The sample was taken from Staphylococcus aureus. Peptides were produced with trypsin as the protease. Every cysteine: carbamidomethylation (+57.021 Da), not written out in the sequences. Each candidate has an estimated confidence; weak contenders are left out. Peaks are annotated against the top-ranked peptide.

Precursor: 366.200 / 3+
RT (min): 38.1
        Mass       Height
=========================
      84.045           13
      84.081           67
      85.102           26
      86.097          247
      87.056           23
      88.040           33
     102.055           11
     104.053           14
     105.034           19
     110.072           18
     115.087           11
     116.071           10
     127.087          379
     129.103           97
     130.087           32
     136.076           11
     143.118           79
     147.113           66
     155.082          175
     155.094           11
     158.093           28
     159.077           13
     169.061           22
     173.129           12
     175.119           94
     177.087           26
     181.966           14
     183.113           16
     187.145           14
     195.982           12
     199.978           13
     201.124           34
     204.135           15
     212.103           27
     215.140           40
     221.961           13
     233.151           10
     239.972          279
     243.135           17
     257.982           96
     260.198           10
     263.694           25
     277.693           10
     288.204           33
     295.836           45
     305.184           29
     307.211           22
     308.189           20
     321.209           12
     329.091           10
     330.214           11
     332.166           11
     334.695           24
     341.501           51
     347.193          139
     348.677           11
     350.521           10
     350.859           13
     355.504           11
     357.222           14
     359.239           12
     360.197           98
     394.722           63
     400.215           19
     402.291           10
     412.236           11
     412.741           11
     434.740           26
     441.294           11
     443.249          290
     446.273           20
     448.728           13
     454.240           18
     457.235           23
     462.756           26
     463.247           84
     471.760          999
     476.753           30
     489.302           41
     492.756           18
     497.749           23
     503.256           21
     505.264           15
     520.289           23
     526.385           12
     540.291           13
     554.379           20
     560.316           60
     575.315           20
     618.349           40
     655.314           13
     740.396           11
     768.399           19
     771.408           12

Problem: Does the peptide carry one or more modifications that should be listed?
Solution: No.

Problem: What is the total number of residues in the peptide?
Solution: 11 residues long.

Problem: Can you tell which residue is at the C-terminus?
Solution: It is arginine (R).

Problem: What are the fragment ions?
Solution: y1 175.12, y2 288.20, y3 359.24, y4 446.27, y5 575.32, y7++ 394.72, y8++ 443.25, y8+++ 295.84, y9++ 471.76, y10++ 520.29, y10+++ 347.19, b2 155.08, b3 212.10, y1-NH3 158.09, y7-NH3 771.41, y8-NH3++ 434.74, y9-H2O++ 462.76, y9-NH3++ 463.25, a2 127.09, precursor-H2O+++ 360.20, internal SA 159.08, immonium E-H2O 84.05, immonium L/I 86.10, immonium E 102.06

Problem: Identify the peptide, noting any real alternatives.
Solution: GPGPGRESAIR
Estimated confidence: 99%